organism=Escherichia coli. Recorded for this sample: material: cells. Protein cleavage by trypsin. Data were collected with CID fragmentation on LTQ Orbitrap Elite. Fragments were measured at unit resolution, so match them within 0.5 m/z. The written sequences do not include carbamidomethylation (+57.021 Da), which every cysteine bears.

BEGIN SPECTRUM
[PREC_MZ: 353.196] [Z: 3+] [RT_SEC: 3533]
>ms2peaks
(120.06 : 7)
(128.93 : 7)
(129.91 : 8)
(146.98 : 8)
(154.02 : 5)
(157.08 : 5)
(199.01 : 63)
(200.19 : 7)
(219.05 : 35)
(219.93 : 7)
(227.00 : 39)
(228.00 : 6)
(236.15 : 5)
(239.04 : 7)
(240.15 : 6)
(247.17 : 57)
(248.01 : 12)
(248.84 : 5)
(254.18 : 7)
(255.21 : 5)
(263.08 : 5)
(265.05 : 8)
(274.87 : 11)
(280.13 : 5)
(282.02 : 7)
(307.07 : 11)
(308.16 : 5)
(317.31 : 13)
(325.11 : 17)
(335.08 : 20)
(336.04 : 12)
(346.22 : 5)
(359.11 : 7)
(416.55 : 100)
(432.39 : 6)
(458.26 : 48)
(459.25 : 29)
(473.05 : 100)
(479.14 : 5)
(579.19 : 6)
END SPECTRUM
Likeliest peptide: ILDHFDAVK (prob. 0.99)
Modified residues: none
Intensity explained: 47%
Cleavages seen: 5 of 8
Protein's organism: Escherichia coli
Stretches of unproven order: D3-H4, F5-D6, A7-V8
Peaks accounted for: immonium F at 120.06, y1 at 146.98, a2 at 199.01, b2 at 227.00, y3 at 317.31, y7(2+) at 416.55, y8(2+) at 473.05, b4 at 479.14, y5 at 579.19